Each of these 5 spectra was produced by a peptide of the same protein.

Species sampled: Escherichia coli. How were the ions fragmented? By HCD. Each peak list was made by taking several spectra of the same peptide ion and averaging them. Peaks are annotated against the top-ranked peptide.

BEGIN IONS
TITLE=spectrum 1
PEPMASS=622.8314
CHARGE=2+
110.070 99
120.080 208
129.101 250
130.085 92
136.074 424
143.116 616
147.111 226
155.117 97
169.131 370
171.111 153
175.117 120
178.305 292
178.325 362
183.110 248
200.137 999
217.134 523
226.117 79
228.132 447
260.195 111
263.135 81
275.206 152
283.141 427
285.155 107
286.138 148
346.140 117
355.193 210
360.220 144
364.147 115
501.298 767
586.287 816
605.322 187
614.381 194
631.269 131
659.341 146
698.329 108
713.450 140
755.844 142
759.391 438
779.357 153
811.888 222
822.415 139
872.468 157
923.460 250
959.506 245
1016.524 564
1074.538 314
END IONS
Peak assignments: 147.111 y1+ +K, 275.206 y2+ +K, 501.298 y4+ +PE, 614.381 y5+ +I, 713.450 y6+ +V, 959.506 y8+ +DM, 1074.538 y9+ +D, 171.111 b2+ +GI, 286.138 b3+ +D, 631.269 b6+ +DMV, 129.101 y1-H2O+, 130.085 y1-NH3+, 143.116 a2+, 346.140 internal-DMV, 355.193 internal-PEK
Interpretation: GIDDMVIPEKK
Confidence: secure

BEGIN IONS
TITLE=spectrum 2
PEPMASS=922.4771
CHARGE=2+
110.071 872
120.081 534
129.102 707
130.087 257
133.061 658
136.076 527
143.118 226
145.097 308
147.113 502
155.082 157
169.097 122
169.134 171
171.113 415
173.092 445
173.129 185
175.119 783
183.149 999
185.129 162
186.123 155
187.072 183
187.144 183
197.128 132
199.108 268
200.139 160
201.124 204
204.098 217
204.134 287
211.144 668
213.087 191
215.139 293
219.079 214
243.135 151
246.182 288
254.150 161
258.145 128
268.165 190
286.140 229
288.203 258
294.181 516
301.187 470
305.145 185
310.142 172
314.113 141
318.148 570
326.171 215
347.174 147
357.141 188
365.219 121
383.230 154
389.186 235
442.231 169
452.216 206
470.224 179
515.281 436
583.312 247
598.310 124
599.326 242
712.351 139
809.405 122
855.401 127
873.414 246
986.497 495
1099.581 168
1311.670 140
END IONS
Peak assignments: 133.061 y1+ +N, 204.098 y2+ +A, 305.145 y3+ +T, 515.281 y5+ +PI, 171.113 b2+ +GL, 318.148 b3+ +M(+15.99), 389.186 b4+ +A, 873.414 b9+, 986.497 b10+ +I, 1099.581 b11+ +I, 187.072 y2-NH3+, 254.150 b3-CH4SO+, 809.405 b9-CH4SO+, 855.401 b9-H2O+, 1311.670 b13-H2O+, 143.118 a2+, 258.145 internal-GSI, 347.174 internal-M(+15.99)AK, 357.141 internal-PDGS, 383.230 internal-PITA, 470.224 internal-PDGSI, 583.312 internal-PDGSII
Interpretation: GLM(+15.99)AKPDGSIIETPITAN
Confidence: secure

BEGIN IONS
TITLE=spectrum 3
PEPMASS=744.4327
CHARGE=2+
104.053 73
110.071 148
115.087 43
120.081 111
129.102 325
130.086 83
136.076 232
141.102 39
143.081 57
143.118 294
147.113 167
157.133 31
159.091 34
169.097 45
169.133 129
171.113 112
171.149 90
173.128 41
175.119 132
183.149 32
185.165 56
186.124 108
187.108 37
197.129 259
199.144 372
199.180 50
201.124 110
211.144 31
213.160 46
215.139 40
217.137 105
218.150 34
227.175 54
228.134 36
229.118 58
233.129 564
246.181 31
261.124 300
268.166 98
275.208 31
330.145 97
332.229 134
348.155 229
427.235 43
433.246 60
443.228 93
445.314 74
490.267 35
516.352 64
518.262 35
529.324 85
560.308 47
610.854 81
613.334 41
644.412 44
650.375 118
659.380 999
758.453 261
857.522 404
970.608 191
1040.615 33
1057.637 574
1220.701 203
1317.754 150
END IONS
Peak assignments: 147.113 y1+ +K, 275.208 y2+ +K, 332.229 y3+ +G, 445.314 y4+ +L, 516.352 y5+ +A, 644.412 y6+ +Q, 758.453 y7+ +N, 857.522 y8+ +V, 970.608 y9+ +I, 1057.637 y10+ +S, 529.324 y10++, 1220.701 y11+ +Y, 610.854 y11++, 1317.754 y12+ +P, 659.380 y12++, 171.113 b2+ +GL, 268.166 b3+ +P, 518.262 b5+ +YS, 129.102 y1-H2O+, 130.086 y1-NH3+, 1040.615 y10-NH3+, 650.375 y12-H2O++, 613.334 b6-H2O+, 143.118 a2+, 490.267 a5+, 173.128 internal-SI-CO, 183.149 internal-LP-CO, 185.165 internal-IV-CO, 186.124 internal-GK, 201.124 internal-SI, 211.144 internal-LP, 213.160 internal-IV, 233.129 internal-PY-CO, 261.124 internal-PY, 330.145 internal-PYS-H2O, 348.155 internal-PYS, 427.235 internal-NQAL, 560.308 internal-PYSIV, 136.076 immonium Y
Interpretation: GLPYSIVNQALGKK
Confidence: secure

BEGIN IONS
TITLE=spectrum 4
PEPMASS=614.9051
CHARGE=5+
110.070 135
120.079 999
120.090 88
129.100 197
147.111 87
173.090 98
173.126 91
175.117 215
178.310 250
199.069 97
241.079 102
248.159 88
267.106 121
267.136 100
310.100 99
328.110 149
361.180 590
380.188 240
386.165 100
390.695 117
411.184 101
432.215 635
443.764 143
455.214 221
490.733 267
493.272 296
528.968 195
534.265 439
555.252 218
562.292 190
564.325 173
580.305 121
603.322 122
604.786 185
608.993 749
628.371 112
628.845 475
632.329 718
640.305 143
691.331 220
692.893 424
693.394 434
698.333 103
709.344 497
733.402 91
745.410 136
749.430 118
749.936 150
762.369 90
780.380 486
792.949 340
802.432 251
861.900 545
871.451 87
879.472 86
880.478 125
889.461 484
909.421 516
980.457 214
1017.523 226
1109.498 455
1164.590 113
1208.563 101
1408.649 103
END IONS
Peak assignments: 175.117 y1+ +R, 361.180 y3+ +GE, 432.215 y4+ +A, 267.136 y5++ +T, 632.329 y6+ +V, 745.410 y7+ +L, 802.432 y8+ +G, 889.461 y9+ +S, 1017.523 y10+ +Q, 1164.590 y11+ +F, 267.106 b2+ +HE, 380.188 b3+ +I, 493.272 b4+ +I, 580.305 b5+ +S, 709.344 b6+ +E, 780.380 b7+ +A, 390.695 b7++, 909.421 b8+ +E, 455.214 b8++, 980.457 b9+ +A, 490.733 b9++, 1109.498 b10+ +E, 555.252 b10++, 1208.563 b11+ +V, 604.786 b11++, 640.305 b12++ +A, 1408.649 b13+ +E, 871.451 y9-H2O+, 562.292 b5-H2O+, 691.331 b6-H2O+, 762.369 b7-H2O+, 173.090 internal-TA, 386.165 internal-QEQ, 110.070 immonium H, 120.079 immonium F
Interpretation: HEIISEAEAEVAEIQEQFQSGLVTAGER
Confidence: secure

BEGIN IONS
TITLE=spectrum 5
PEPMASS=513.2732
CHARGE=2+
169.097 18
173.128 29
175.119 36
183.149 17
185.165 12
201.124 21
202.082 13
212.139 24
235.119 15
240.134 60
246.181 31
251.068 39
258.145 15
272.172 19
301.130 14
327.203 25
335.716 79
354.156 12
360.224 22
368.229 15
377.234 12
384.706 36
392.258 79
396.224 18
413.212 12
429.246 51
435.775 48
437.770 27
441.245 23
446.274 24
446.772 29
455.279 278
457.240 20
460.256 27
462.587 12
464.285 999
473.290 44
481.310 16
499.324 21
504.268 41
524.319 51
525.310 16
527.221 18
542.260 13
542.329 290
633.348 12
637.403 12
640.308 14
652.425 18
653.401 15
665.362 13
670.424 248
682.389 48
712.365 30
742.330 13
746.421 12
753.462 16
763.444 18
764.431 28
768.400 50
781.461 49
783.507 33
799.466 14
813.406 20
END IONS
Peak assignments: 246.181 y2+ +VK, 360.224 y3+ +N, 527.221 y4+ +S(+79.97), 640.308 y5+ +L, 768.400 y6+ +K, 384.706 y6++, 441.245 y7++ +I, 258.145 b3+ +GSI, 499.324 b5+ +KL, 429.246 y4-H3PO4+, 542.329 y5-H3PO4+, 670.424 y6-H3PO4+, 335.716 y6-H3PO4++, 783.507 y7-H3PO4+, 392.258 y7-H3PO4++, 435.775 y8-H3PO4++, 240.134 b3-H2O+, 368.229 b4-H2O+, 481.310 b5-H2O+, 682.389 b7-H3PO4+, 781.461 b8-H3PO4+, 464.285 parent-H3PO4++, 504.268 parent-H2O++, 173.128 internal-SI-CO, 201.124 internal-SI
Interpretation: GSIKLS(+79.97)NVK
Confidence: secure

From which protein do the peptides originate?
DNA-directed RNA polymerase subunit beta' (rpoC, P0A8T7).

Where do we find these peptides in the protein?
GLPYSIVNQALGKK (586-599), GIDDMVIPEKK (640-650), HEIISEAEAEVAEIQEQFQSGLVTAGER (651-678), GLMAKPDGSIIETPITAN (745-762), GSIKLSNVK (956-964).

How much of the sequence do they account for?
80 of 1407 residues covered (6%).